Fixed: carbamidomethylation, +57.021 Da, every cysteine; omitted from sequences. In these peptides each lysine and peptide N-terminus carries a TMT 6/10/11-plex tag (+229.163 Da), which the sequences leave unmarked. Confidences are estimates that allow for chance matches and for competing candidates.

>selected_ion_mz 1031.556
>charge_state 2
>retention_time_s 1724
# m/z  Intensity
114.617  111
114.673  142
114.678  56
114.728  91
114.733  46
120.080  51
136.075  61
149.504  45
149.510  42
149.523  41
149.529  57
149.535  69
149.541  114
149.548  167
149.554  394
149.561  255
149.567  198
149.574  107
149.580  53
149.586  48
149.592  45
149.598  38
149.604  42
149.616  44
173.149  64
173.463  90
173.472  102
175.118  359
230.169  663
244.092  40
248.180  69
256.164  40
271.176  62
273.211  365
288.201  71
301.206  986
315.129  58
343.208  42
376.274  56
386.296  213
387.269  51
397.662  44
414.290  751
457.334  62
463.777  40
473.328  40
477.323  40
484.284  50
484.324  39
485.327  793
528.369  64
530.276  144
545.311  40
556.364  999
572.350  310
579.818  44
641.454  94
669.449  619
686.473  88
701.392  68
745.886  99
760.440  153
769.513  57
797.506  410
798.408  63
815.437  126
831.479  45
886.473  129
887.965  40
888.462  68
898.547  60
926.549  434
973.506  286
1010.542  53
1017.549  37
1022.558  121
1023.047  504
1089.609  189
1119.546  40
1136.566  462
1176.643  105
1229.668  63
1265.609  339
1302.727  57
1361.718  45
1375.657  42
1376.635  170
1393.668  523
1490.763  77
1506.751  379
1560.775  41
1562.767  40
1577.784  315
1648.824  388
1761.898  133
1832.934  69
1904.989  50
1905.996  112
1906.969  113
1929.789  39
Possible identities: {"AIAALQEYSANEANVLR": 0.99}
Modified residues: only the fixed ones
Organism: Chaetomium thermophilum
Order not fixed by the main ion series: A13-N14
Ion assignments: 136.075 imm(Y) | 175.118 y(1) | 230.169 cleaved tag | 244.092 int. NE | 256.164 int. IAA | 271.176 y(2)-NH3 | 273.211 a(1) | 288.201 y(2) | 301.206 b(1) | 315.129 int. ANE | 386.296 a(2) | 387.269 y(3) | 414.290 b(2) | 457.334 a(3) | 484.284 y(4)-NH3 | 485.327 b(3) | 528.369 a(4) | 556.364 b(4) | 572.350 y(5) | 641.454 a(5) | 669.449 b(5) | 701.392 y(6) | 769.513 a(6) | 797.506 b(6) | 798.408 y(7)-NH3 | 815.437 y(7) | 886.473 y(8) | 926.549 b(7) | 973.506 y(9) | 1022.558 prec-H2O++ | 1023.047 prec-NH3++ | 1089.609 b(8) | 1119.546 y(10)-NH3 | 1136.566 y(10) | 1176.643 b(9) | 1229.668 b(10)-H2O | 1265.609 y(11) | 1361.718 b(11) | 1375.657 y(12)-H2O | 1376.635 y(12)-NH3 | 1393.668 y(12) | 1490.763 b(12) | 1506.751 y(13) | 1577.784 y(14) | 1648.824 y(15) | 1761.898 y(16)

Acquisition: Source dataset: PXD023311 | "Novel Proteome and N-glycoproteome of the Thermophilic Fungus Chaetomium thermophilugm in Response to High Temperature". The analysed material came from Thermochaetoides thermophila. Sample details: strain: CGMCC 3.17990; material: mycelium; medium: CCM medium; time: 3 days growth; temperature: 30, 50 and 55 °C mixed in one TMT set; fraction: 5. The sample was digested using trypsin. The mass spectrometer used was Q Exactive Plus, with HCD as the fragmentation method.